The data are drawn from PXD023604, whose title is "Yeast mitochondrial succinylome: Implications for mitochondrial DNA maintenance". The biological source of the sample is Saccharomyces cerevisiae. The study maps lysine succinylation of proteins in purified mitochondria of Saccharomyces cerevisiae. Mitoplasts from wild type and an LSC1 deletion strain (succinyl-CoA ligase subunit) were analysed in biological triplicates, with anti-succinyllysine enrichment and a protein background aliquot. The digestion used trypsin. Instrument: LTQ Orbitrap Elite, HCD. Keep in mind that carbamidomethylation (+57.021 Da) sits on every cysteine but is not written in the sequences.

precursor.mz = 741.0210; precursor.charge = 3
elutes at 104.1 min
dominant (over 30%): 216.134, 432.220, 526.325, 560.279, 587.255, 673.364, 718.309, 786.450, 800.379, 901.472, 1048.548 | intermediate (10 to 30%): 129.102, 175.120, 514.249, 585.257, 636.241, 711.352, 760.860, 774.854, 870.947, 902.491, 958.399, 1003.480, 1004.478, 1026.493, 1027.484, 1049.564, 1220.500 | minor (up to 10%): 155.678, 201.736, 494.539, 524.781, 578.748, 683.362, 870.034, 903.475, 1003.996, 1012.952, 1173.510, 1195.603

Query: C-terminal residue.
R, arginine.

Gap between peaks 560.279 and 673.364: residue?
A difference of 113.085 is observed; it matches leucine or isoleucine (L/I), residue mass 113.084.

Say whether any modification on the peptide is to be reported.
Yes, the peptide has oxidation on M11.

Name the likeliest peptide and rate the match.
SKPVSEGDPEM(+15.99)FDILQQER
Chance of being right: 99%

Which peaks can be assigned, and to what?
175.120 = y1; 216.134 = b2; 432.220 = y3; 524.781 = y8^2+; 560.279 = y4; 578.748 = b11-17^2+; 585.257 = int(PVSEGD); 587.255 = b11^2+; 673.364 = y5; 711.352 = y11^2+; 718.309 = b13^2+; 774.854 = b14^2+; 786.450 = y6; 800.379 = b8; 901.472 = y7; 1003.480 = y17^2+; 1026.493 = b10; 1048.548 = y8; 1173.510 = b11